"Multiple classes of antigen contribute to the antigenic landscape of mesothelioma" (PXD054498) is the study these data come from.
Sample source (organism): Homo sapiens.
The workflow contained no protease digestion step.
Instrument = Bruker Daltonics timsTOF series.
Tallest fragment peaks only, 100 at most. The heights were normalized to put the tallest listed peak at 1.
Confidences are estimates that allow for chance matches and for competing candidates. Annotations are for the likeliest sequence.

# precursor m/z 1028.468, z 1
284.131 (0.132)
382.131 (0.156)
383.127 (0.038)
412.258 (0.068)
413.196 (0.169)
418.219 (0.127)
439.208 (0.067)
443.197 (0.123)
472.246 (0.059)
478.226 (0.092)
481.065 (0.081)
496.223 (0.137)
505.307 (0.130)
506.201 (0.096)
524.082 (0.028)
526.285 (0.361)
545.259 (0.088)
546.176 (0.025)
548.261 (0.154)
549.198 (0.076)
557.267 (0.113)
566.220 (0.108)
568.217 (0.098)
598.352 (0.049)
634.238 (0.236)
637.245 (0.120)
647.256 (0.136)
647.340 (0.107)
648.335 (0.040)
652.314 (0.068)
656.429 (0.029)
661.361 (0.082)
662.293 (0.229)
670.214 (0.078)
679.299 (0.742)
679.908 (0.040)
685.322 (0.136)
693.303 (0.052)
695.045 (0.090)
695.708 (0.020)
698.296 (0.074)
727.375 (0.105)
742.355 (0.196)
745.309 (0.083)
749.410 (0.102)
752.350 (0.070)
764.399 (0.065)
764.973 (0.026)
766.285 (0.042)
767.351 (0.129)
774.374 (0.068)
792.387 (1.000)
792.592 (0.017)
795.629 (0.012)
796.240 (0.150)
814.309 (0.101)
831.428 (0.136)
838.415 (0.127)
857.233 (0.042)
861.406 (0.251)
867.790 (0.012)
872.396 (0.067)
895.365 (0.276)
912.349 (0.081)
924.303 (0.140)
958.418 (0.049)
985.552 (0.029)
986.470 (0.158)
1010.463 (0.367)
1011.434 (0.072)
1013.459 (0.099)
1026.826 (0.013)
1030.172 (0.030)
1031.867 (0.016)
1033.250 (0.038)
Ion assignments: 647.340 -> y_6, 382.131 -> b_3, 566.220 -> b_5, 679.299 -> b_6, 792.387 -> b_7, 774.374 -> b_7-H2O, 861.406 -> b_8-H2O, 764.399 -> a_7, 1010.463 -> parent-H2O, 1011.434 -> parent-NH3, 413.196 -> internal DPSI, 648.335 -> y_6 isotope
Peptide: HEDPSIISM
Confidence: almost certain, 98%
Modifications: none
Formula: C43H69N11O16S
Calculated mass: 1027.4644 Da
Intensity explained: 35%
Organism: Homo sapiens